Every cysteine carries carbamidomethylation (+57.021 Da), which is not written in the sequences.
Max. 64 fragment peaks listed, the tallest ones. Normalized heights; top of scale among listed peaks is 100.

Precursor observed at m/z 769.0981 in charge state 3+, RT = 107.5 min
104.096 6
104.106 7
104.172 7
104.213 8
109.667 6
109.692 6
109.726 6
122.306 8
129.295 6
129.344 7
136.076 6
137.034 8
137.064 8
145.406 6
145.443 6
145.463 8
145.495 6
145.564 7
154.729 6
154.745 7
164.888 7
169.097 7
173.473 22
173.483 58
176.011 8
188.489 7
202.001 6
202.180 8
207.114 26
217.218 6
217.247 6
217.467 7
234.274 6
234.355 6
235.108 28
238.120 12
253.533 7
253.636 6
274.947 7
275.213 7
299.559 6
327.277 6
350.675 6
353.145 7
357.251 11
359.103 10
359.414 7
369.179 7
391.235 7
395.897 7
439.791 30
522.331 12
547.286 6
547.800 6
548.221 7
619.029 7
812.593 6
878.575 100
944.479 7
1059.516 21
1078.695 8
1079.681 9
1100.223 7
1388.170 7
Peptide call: AYVDKNPGVDPASIPPLTLPLK [90%]
Molecular formula: C107H173N25O31
Calculated monoisotopic mass: 2304.2729 Da
Precursor mass error: -0.2 ppm
Intensity explained: 37%
Bonds covered: 6 of 21
Protein match: Uncharacterized protein (DVU_0501, Q72ER8)
Taxon: Nitratidesulfovibrio vulgaris
Observed mass: 2304.272 Da
Stretches of unproven order: A1-Y2, V3-V9, P11-A12, S13-I14, P15-L19, P20-K22
Annotation: 357.251 [y3]; 878.575 [y8]; 439.791 [y8 2+]; 1078.695 [y10]; 235.108 [b2]; 944.479 [b9]; 1059.516 [b10]; 207.114 [a2]; 369.179 [internal PGVD]; 522.331 [internal PPLTL]; 136.076 [Y immonium]

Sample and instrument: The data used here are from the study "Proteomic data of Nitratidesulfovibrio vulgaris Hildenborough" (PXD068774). Sample from Nitratidesulfovibrio vulgaris str. Hildenborough. The sample: strain: Hildenborough DSM 644; material: whole cell pellet; treatment: no sulfamethoxazole; dose: 0 µM; medium: hydrogen, acetate, sulfate; time: day 31, late stationary phase; extract: tryptic digest of crude extract. Peptides were generated by digestion with trypsin. Spectra were recorded on Orbitrap Fusion using HCD fragmentation.